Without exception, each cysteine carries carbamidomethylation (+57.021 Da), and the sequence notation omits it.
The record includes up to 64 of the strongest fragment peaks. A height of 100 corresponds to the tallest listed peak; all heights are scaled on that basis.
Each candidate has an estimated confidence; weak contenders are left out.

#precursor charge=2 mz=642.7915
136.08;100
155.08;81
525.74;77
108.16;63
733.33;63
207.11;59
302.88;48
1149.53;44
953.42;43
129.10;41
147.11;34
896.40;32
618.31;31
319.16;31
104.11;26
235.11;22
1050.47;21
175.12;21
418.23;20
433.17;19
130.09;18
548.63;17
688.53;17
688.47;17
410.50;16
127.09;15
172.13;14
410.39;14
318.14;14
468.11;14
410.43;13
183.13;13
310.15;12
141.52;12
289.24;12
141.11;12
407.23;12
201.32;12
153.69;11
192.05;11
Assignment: YAPGYN(deam)AEVGDK
Probability: 0.99
Modified residues: deamidation on N6; Theoretical neutral mass: 1283.5670 Da; Explained intensity: 63%; Bond coverage: 8 of 11; Source protein: NADH dehydrogenase [ubiquinone] 1 alpha subcomplex subunit 10, mitochondrial (Ndufa10, Q99LC3); Residues: 339-350; Organism: Mus musculus; Precursor neutral mass: 1283.568 Da
Matched peaks: 127.09 [internal PG-CO] | 129.10 [y_1-H2O] | 130.09 [y_1-NH3] | 136.08 [immonium Y] | 147.11 [y_1] | 155.08 [internal PG] | 207.11 [a_2] | 235.11 [b_2] | 318.14 [internal PGY] | 319.16 [y_3] | 418.23 [y_4] | 433.17 [internal PGYN(deam)] | 525.74 [y_10^2+] | 618.31 [y_6] | 733.33 [y_7] | 896.40 [y_8] | 953.42 [y_9] | 1050.47 [y_10]

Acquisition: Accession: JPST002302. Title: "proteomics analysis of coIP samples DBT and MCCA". The sample was taken from Mus musculus. Sample conditions: treatment: anti-MCCA antibody pull-down. For digestion, trypsin was used. Fragmentation by HCD; spectra measured on Q Exactive.